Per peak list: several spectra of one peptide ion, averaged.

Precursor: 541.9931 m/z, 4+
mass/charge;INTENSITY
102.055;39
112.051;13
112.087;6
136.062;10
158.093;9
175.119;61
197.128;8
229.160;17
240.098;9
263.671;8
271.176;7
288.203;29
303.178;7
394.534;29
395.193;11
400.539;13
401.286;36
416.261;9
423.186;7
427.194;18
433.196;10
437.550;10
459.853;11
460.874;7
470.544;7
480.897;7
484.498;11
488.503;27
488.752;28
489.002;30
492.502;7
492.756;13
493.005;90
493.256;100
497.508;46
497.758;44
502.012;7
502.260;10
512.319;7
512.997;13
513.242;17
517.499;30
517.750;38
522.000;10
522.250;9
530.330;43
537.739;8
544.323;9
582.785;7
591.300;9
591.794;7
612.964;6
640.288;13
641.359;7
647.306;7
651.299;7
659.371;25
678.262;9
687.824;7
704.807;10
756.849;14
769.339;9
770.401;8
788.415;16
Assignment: (itraq4)-RRS(ph)S(ph)GREEDEEELLR
Posterior probability: 0.99
Mods: an iTRAQ 4-plex tag on the N-terminus, phosphorylation on S3 and phosphorylation on S4 | Explained intensity: 38% | From protein: Actin-binding LIM protein 1 (Ablim1, Q8K4G5) | Protein positions: 668-682 | Species: Mus musculus | Residues the ladder does not order: R1-R2, G5-D9
What each peak is: y1 175.12, y2 288.20, y3 401.29, y4 530.33, y5 659.37, y6 788.42, y11^2 687.82, b2^2 229.16, b9^3 459.85, y1-NH3 158.09, y2-NH3 271.18, y4-H2O 512.32, y5-H2O 641.36, y6-H2O 770.40, b3-H3PO4^2 263.67, b9-H3PO4^2 640.29, b10-H3PO4^2 704.81, precursor-H3PO4^4 517.50, precursor-NH3^4 537.74, imm(E) 102.06, imm(R-NH3) 112.09, precursor-H3PO4^4 M+1 517.75

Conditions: The sample under study is from Mus musculus. Fragmented using HCD.